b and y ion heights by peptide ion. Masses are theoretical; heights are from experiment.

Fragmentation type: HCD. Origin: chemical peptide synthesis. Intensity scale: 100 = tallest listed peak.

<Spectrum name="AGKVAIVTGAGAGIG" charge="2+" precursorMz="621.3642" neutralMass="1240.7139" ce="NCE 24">
<MZ>129.066 189.123 246.145 257.161 317.182 356.229 374.203 427.266 434.766 445.241 463.277 498.795 502.262 527.306 540.350 557.335 583.848 603.310 639.419 702.378 740.466 797.488 815.462 868.525 886.499 925.547 985.568 996.584 1053.605</MZ>
<relInt>1 26 19 7 6 15 15 22 4 5 16 19 21 80 79 1 43 52 62 38 23 7 7 21 2 13 1 31 100</relInt>
<label>"b2" "y2" "y3" "b3" "y4" "b4" "y5" "b5" "b10++" "y6" "b11++" "b12++" "y7" "b13++" "b6" "y13++" "b14++" "y8" "b7" "y9" "b8" "b9" "y10" "b10" "y11" "b11" "y12" "b12" "b13"</label>
</Spectrum>

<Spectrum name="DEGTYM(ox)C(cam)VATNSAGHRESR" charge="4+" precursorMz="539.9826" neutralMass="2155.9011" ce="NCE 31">
<MZ>175.119 245.077 262.151 302.098 371.191 372.183 403.146 406.710 450.226 507.247 531.240 557.771 566.209 585.595 593.290 638.284 642.824 713.245 722.839 796.357 873.275 877.888</MZ>
<relInt>2 18 6 2 1 2 1 2 6 14 12 39 3 5 100 4 18 3 26 7 3 1</relInt>
<label>"y1" "b2" "y2" "b3" "y6++" "y10+++" "b4" "y7++" "y8++" "y9++" "y14+++" "y10++" "b5" "y15+++" "y11++" "y17+++" "y12++" "b6" "y13++" "y14++" "b7" "y15++"</label>
</Spectrum>

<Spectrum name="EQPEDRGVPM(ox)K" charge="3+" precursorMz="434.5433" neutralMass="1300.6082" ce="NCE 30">
<MZ>147.113 196.104 258.108 294.148 352.200 391.201 409.713 474.234 522.761 547.291 703.392 818.419 947.461</MZ>
<relInt>9 1 6 3 3 26 11 10 100 1 1 2 1</relInt>
<label>"y1" "y3++" "b2" "y2" "y6++" "y3" "y7++" "y8++" "y9++" "y5" "y6" "y7" "y8"</label>
</Spectrum>

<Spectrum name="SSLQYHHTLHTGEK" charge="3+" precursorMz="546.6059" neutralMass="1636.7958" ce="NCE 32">
<MZ>147.113 175.071 276.155 286.145 288.155 333.177 393.211 416.214 427.201 434.225 461.741 477.725 530.270 571.283 602.797 611.802 675.831 681.831 684.367 716.336 732.373 746.352 775.889 785.415 853.395 922.474 1059.533 1067.527 1204.586 1222.596</MZ>
<relInt>17 36 4 6 5 15 5 8 1 28 21 2 46 28 24 56 49 3 16 4 100 7 39 31 1 50 11 1 2 6</relInt>
<label>"y1" "b2" "y2" "y5++" "b3" "y3" "y7++" "b4" "b7++" "y4" "y8++" "b8++" "y9++" "y5" "b10++" "y10++" "y11++" "b12++" "y6" "b6" "y12++" "b13++" "y13++" "y7" "b7" "y8" "y9" "b9" "b10" "y10"</label>
</Spectrum>

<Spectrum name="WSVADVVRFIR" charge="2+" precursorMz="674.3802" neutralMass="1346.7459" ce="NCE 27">
<MZ>175.119 274.119 373.187 395.258 435.271 452.772 488.290 537.825 559.251 975.573 1173.641</MZ>
<relInt>46 4 6 100 5 6 4 6 7 5 24</relInt>
<label>"y1" "b2" "b3" "y6++" "y3" "y7++" "y8++" "y9++" "b5" "y8" "b10"</label>
</Spectrum>

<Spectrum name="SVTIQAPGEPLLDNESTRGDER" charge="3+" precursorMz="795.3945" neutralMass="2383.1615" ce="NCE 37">
<MZ>175.119 187.108 288.155 304.162 401.239 476.210 529.298 532.242 589.755 600.335 646.297 702.839 751.366 815.887 820.391 844.398 892.924 928.443 992.472 1063.476 1099.538 1178.503 1501.724</MZ>
<relInt>24 29 32 100 3 5 2 20 2 2 4 2 37 1 3 6 49 18 8 8 3 2 2</relInt>
<label>"y1" "b2" "b3" "y2" "b4" "y4" "b5" "y9++" "y10++" "b6" "y11++" "y12++" "y13++" "y14++" "y7" "y15++" "y16++" "y17++" "y18++" "y9" "y20++" "y10" "y13"</label>
</Spectrum>

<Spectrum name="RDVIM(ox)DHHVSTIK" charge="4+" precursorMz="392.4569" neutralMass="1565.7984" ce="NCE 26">
<MZ>147.113 260.197 272.135 274.176 274.492 295.141 316.165 340.828 342.706 361.245 361.847 371.204 399.541 402.861 411.235 442.208 448.277 468.749 474.238 484.288 510.738 542.266 547.345 560.272 598.808 603.788 631.323 654.312 684.404 746.350 821.463 883.409 936.490</MZ>
<relInt>19 6 38 2 3 2 2 2 4 7 3 100 2 3 19 3 20 13 1 24 16 44 8 4 5 2 1 1 11 3 2 6 1</relInt>
<label>"y1" "y2" "b2" "y5++" "y7+++" "b7+++" "b5++" "b8+++" "y6++" "y3" "y9+++" "b3" "y10+++" "b10+++" "y7++" "b7++" "y4" "y8++" "b12+++" "b4" "b8++" "y9++" "y5" "b9++" "y10++" "b10++" "b5" "b11++" "y6" "b6" "y7" "b7" "y8"</label>
</Spectrum>

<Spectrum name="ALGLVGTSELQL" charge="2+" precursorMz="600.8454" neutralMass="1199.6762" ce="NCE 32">
<MZ>132.102 185.128 242.150 260.160 355.234 454.302 828.446 941.530</MZ>
<relInt>27 17 100 21 29 18 16 7</relInt>
<label>"y1" "b2" "b3" "y2" "b4" "b5" "b9" "b10"</label>
</Spectrum>

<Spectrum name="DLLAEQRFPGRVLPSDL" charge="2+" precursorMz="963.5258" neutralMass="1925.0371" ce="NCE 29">
<MZ>229.118 342.202 413.239 431.214 542.282 544.298 642.346 691.881 692.888 748.423 792.928 826.442 840.465 849.470 897.979 906.012 953.541 973.510 1100.610</MZ>
<relInt>4 4 2 14 2 2 5 3 24 9 2 4 7 15 100 51 7 3 4</relInt>
<label>"b2" "b3" "b4" "y4" "b5" "y5" "b11++" "b12++" "y12++" "b13++" "y14++" "b7" "b15++" "y15++" "b16++" "y16++" "y9" "b8" "y10"</label>
</Spectrum>